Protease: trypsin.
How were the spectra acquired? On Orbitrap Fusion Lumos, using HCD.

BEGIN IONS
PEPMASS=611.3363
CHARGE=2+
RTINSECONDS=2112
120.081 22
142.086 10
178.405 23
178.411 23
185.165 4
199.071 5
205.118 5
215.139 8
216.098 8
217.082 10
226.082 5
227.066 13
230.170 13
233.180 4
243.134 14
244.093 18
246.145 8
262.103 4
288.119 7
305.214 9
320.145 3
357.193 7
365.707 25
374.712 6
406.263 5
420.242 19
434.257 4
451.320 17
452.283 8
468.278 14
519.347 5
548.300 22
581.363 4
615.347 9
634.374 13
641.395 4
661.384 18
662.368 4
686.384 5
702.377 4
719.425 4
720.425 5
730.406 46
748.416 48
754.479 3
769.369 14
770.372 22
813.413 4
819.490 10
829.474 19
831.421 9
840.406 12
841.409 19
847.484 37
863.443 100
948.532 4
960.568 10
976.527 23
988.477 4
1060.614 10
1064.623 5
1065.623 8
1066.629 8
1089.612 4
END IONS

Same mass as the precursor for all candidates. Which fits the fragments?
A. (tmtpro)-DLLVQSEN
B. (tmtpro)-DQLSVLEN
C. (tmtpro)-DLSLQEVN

B, i.e. (tmtpro)-DQLSVLEN. How many b and y ions match? 4 for A, 8 for B and 2 for C.

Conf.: 99%
Annotation: 244.093 [y2-H2O], 262.103 [y2], 305.214 [whole tag], 420.242 [b1], 548.300 [b2], 661.384 [b3], 720.425 [a4], 730.406 [b4-H2O], 748.416 [b4], 819.490 [a5], 829.474 [b5-H2O], 847.484 [b5], 960.568 [b6], 1089.612 [b7]